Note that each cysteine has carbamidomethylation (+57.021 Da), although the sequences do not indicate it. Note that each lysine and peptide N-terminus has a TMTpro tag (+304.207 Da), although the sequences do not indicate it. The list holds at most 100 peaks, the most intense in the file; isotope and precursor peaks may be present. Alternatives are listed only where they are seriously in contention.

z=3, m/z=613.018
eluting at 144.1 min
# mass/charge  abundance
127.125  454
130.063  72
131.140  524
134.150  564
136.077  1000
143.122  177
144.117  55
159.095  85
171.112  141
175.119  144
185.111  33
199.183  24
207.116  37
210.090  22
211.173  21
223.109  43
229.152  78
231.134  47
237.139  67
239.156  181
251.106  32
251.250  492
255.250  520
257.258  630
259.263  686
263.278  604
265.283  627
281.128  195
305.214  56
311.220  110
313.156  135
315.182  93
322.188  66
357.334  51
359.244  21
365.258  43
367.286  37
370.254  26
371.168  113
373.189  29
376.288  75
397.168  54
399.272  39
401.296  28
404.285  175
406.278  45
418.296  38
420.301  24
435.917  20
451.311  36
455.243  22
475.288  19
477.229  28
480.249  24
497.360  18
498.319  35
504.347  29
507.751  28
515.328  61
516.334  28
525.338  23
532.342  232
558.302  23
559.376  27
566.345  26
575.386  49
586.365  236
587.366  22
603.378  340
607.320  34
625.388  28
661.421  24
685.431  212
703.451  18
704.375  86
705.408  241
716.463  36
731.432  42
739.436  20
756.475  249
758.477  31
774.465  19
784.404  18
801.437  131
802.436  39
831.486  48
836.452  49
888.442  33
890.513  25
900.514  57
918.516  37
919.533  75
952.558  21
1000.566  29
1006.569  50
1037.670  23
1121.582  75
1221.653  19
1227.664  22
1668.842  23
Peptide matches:
#1 VQALDSYAVANLIR (confidence 99%)
PTMs: only the fixed ones
Elemental formula: C76[13C]7H138N20[15N]2O24
Calculated monoisotopic mass: 1836.0430 Da
Share of listed intensity explained: 41%
Cleavages seen: 11 of 13
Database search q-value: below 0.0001
Measured neutral mass: 1836.032 Da
Stretches of unproven order: N11-I13
Peak assignments: 136.077: Imm-Y, 134.150: reporter ion, 131.140: reporter ion, 127.125: reporter ion, 603.378: b3, 756.475: y7, 586.365: y5, 532.342: b2, 685.431: y6, 404.285: b1, 175.119: y1, 919.533: y8, 1121.582: y10, 376.288: a1, 515.328: y4, 900.514: b6-H2O, 305.214: cleaved tag, 1006.569: y9, 575.386: a3, 831.486: b5, 918.516: b6, 716.463: b4, 504.347: a2, 516.334: y4 13C, 587.366: y5 13C, 739.436: y7-NH3

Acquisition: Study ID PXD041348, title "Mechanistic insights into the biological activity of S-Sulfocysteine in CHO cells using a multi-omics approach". The biological source of the sample is Cricetulus griseus. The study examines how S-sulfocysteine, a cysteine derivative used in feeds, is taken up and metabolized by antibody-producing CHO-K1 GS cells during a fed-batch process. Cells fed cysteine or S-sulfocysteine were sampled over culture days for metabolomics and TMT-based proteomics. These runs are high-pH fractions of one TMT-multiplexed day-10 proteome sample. Recorded for this sample: run type: fraction series; strain: CHO-K1 GS; material: cells; extract: tryptic peptides, high pH reversed-phase fraction; fraction: fraction 3. Digestion enzyme: trypsin. Instrument | timsTOF Pro.